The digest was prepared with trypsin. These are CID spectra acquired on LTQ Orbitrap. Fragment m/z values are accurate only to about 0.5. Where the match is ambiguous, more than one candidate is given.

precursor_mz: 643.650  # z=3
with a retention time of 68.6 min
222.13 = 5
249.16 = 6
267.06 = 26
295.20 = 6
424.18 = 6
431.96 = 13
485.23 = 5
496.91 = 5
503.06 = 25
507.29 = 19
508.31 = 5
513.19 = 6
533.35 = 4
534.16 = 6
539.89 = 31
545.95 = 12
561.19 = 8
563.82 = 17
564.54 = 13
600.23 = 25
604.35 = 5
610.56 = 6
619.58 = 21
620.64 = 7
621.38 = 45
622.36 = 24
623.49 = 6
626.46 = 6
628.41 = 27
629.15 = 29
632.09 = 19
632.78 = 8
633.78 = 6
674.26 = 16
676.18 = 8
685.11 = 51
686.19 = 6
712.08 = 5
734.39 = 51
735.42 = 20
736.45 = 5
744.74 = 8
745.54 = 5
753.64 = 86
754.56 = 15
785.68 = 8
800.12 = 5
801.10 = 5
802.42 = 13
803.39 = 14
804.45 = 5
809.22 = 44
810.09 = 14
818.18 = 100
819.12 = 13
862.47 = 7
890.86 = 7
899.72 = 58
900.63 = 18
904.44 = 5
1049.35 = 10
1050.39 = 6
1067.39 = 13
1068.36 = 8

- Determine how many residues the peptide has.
  Number of residues: 15.

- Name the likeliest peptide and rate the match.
  MYEHIETYKLNGQFR
How sure: secure, 99%

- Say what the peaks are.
  y4 (507.29) | y5 +N (621.38) | y6 +L (734.39) | y7 +K (862.47) | y7++ (431.96) | y9++ +TY (563.82) | y10++ +E (628.41) | y11++ +I (685.11) | y12++ +H (753.64) | y13++ +E (818.18) | y13+++ (545.95) | y14++ +Y (899.72) | y14+++ (600.23) | b2 +MY (295.20) | b3 +E (424.18) | b4 +H (561.19) | b5 +I (674.26) | b6 +E (803.39) | b7 +T (904.44) | b8 +Y (1067.39) | b8++ (534.16) | b11++ +KLN (712.08) | y5-NH3 (604.35) | y10-H2O++ (619.58) | a2 (267.06) | y4 isotope (508.31) | y5 isotope (622.36) | y6 isotope (735.42) | b8 isotope (1068.36)